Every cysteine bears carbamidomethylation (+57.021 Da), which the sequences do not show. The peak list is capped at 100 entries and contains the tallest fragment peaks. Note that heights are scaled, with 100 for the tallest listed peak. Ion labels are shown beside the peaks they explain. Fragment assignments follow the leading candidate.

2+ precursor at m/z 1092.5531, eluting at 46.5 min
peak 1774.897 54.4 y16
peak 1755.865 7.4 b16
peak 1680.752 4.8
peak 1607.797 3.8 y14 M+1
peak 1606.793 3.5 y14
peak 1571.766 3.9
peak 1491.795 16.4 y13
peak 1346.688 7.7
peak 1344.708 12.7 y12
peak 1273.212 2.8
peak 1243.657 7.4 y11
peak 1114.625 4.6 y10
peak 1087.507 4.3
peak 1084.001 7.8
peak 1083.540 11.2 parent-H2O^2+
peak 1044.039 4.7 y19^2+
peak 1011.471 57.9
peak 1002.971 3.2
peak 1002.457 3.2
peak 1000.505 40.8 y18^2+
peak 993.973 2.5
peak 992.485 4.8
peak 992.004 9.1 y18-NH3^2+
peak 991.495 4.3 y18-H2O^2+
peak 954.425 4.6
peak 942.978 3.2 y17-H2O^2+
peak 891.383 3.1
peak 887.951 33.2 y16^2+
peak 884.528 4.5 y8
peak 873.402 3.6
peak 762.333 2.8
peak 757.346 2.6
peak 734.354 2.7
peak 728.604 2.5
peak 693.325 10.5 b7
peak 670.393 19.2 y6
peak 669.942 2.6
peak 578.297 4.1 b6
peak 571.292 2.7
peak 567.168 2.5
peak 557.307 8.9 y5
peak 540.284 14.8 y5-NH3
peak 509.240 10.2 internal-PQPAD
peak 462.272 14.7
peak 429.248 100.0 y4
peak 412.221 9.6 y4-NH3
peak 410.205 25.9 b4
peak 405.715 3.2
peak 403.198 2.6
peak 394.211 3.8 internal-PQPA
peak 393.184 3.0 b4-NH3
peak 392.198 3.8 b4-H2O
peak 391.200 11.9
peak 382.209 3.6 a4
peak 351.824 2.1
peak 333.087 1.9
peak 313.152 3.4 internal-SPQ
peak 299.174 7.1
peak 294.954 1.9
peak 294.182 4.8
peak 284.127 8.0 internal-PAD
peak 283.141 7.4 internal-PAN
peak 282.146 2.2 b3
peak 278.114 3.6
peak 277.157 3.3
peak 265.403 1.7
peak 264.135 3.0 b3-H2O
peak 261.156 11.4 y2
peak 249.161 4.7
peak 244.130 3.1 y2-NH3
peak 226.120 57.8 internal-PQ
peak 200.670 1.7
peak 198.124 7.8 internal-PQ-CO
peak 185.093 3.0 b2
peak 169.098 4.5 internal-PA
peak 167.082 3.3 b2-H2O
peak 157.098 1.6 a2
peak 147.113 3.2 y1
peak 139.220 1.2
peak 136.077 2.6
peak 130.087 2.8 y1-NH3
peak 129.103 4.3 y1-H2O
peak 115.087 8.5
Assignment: PSPQPADFTETETILQPANK [0.99]
Modified residues: none | Elemental formula: C96H150N24O34 | Mass error: +7.8 ppm | Explained intensity: 73% | Species: Homo sapiens | Stretches of unproven order: P5-A6, T11-E12, T13-I14, P17-A18

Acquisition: The sample under study is from Homo sapiens. Precursors were fragmented using HCD.